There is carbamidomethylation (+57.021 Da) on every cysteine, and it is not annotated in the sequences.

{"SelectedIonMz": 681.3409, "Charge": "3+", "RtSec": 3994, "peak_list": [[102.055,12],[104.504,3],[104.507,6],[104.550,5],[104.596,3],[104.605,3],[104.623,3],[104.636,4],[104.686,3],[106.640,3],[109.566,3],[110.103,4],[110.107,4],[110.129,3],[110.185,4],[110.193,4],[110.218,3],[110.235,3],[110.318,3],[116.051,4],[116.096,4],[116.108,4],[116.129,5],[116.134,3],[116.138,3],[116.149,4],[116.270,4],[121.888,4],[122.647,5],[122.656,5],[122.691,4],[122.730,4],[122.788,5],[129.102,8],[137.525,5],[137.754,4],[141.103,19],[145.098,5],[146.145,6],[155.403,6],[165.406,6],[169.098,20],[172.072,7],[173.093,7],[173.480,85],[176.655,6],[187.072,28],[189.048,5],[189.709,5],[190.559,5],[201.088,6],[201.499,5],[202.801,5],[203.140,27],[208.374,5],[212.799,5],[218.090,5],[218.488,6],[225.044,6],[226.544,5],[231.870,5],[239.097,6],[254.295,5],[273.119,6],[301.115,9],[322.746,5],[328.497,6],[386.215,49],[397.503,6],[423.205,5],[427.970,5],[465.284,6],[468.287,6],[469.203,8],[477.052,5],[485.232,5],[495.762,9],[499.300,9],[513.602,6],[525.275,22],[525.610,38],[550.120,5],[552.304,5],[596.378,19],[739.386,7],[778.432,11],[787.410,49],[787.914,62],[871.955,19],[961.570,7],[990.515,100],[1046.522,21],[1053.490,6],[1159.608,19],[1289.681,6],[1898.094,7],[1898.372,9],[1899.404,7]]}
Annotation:
y4	386.215
y5	499.300
y8	778.432
y10	990.515
y10^2+	495.762
y11^2+	552.304
y16^2+	787.410
b3	172.072
b4	301.115
b6	469.203
a4	273.119
imm. E	102.055
y16^2+ 13C	787.914
Assignment: GGGEPAPSTANLPDAAHLPGGR, probability 0.90
Modified residues: none | Elemental formula: C86H136N28O30 | Share of listed intensity explained: 33% | Bonds covered: 8 of 21 | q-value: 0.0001 | Observed mass: 2041.001 Da

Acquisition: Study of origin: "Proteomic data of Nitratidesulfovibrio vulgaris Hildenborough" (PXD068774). Derived from Nitratidesulfovibrio vulgaris str. Hildenborough. Recorded for this sample: strain: Hildenborough DSM 644; material: whole cell pellet; treatment: no sulfamethoxazole; dose: 0 µM; medium: hydrogen, acetate, sulfate; time: day 31, late stationary phase; extract: tryptic digest of crude extract. Peptides were produced with trypsin as the protease. Fragmentation: HCD; instrument: Orbitrap Fusion.